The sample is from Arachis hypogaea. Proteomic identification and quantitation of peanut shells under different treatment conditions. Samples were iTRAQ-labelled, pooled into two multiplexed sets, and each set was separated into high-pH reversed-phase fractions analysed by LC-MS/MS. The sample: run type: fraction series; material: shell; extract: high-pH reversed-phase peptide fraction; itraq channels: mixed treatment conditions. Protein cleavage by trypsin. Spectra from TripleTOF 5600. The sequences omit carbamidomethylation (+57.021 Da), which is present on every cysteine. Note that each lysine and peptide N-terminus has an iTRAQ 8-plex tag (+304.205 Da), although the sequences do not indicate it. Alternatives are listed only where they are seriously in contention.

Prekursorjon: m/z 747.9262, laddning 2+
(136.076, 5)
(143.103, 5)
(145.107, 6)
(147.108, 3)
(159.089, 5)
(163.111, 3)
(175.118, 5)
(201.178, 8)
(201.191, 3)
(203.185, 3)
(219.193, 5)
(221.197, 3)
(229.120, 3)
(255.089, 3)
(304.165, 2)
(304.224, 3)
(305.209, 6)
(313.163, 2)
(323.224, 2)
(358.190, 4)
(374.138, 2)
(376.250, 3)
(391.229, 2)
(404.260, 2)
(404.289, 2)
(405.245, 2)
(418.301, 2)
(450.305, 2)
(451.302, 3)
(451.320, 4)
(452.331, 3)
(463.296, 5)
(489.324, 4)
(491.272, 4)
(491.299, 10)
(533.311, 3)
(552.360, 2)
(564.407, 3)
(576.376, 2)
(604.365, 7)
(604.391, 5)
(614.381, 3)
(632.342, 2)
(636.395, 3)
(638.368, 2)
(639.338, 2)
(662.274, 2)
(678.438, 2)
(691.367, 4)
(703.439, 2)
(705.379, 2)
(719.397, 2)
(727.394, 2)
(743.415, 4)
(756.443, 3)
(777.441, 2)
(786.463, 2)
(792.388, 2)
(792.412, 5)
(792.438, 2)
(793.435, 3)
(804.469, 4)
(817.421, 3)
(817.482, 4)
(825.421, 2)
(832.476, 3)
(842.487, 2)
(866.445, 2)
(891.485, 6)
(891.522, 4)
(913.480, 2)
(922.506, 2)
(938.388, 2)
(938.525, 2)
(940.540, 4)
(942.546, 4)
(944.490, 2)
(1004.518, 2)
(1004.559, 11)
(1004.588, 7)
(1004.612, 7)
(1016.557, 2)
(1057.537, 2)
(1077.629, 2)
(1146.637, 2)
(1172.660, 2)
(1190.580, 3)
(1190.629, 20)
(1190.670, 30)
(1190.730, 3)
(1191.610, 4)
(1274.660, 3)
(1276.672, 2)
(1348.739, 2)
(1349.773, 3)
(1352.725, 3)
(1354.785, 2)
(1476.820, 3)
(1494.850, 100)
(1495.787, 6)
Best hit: WLVTASSALSR [strong, 90%]
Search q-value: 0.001 | Measured neutral mass: 1493.838 Da
Peak assignments: immonium W (159.089), y1 (175.118), tag ion (305.209), a1 (463.296), b1 (491.299), y5 (533.311), a2 (576.376), b2 (604.365), y7 (691.367), b3 (703.439), b4-H2O (786.463), y8 (792.412), y9 (891.485), y10 (1004.559), prec (1494.850)